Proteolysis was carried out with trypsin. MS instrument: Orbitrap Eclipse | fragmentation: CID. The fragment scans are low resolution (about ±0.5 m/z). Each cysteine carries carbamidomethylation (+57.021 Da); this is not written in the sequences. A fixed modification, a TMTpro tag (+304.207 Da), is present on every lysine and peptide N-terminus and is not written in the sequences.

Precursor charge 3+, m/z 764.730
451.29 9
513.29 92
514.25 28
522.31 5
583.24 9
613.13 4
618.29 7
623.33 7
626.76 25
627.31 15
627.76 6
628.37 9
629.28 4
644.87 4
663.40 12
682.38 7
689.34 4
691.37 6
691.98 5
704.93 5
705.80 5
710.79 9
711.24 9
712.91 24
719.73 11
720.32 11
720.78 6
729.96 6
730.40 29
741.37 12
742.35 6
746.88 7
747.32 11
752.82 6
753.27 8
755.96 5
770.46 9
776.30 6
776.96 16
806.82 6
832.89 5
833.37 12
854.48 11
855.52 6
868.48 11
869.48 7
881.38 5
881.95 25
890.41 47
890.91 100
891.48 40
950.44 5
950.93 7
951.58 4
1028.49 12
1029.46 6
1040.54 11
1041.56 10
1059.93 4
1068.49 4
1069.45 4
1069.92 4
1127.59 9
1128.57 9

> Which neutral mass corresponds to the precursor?
Subtract 1.00728 from the m/z and multiply the result by 3: 2291.168 Da.

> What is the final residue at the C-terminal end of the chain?
Arginine, symbol R.

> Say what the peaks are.
513.29 (y4), 741.37 (y6 +LD), 854.48 (y7 +L), 1040.54 (y8 +W), 1127.59 (y9 +S), 712.91 (y11^2 +CH), 868.48 (b5), 1028.49 (b6 +C), 583.24 (b7^2 +H), 626.76 (b8^2 +S), 719.73 (b9^2 +W), 833.37 (b11^2 +LL), 890.91 (b12^2 +D), 710.79 (b9-H2O^2), 514.25 (y4 iso1), 742.35 (y6 iso1), 855.52 (y7 iso1), 869.48 (b5 iso1), 1029.46 (b6 iso1)

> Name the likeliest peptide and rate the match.
1. YETAVCHSWLLDPQLR | confident

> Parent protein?
Acyltransferase (KY5_1945c, A0A291Q649), residues 246 to 261.

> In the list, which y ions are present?
y4, y6, y7, y8, y9 and y11.